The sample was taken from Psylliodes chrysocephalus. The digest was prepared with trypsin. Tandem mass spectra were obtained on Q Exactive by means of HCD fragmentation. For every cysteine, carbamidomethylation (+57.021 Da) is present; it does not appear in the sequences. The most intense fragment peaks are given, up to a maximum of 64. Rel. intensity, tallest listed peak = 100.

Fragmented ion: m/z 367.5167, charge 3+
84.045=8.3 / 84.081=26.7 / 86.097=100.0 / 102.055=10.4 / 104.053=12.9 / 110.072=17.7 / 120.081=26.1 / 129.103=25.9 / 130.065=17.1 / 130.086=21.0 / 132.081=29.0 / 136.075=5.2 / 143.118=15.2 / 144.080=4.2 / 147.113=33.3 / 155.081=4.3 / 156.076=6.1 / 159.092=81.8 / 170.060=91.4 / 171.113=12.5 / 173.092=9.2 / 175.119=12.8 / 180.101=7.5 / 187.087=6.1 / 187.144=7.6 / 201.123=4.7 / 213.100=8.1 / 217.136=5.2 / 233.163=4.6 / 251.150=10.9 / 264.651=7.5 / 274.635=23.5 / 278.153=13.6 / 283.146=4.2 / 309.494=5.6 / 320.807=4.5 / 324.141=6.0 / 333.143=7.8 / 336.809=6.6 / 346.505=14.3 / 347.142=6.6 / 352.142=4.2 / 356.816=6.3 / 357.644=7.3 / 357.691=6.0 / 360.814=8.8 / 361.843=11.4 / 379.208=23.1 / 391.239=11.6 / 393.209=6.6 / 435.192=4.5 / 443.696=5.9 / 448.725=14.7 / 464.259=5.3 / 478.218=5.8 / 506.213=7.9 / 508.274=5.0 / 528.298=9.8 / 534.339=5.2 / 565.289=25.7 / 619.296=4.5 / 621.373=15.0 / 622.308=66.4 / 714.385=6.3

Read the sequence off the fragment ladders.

At charge 3+, a precursor m/z of 367.5167 gives a neutral mass of 1099.528 Da.

y ions read from the C-terminal end; the starting point is water plus a proton (19.018):
y1 147.113: +128.095 = K
y2 278.153: +131.040 = M
y3 391.239: +113.086 = L/I
y4 528.298: +137.059 = H
y5 714.385: +186.087 = W
Interval from the last y ion to the full peptide (MH+): 386.15 = a gap, left open

These singly charged ions give only part of the sequence: <386.15>WHLMK. Read L as L or I.

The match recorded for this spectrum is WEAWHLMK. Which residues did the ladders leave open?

386.15 Da is WEA, whose residues add up to 386.159.
The whole peptide comes to 1099.527 Da, against 1099.528 measured.

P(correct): 0.99
Annotation:
147.113,y1
278.153,y2
391.239,y3
528.298,y4
264.651,y4²⁺
714.385,y5
357.691,y5²⁺
393.209,y6²⁺
129.103,y1-H2O
130.086,y1-NH3
448.725,y7-H2O²⁺
361.843,parent-NH3³⁺
84.045,imm E-H2O
84.081,imm K-NH3
86.097,imm L/I
102.055,imm E
104.053,imm M
110.072,imm H
159.092,imm W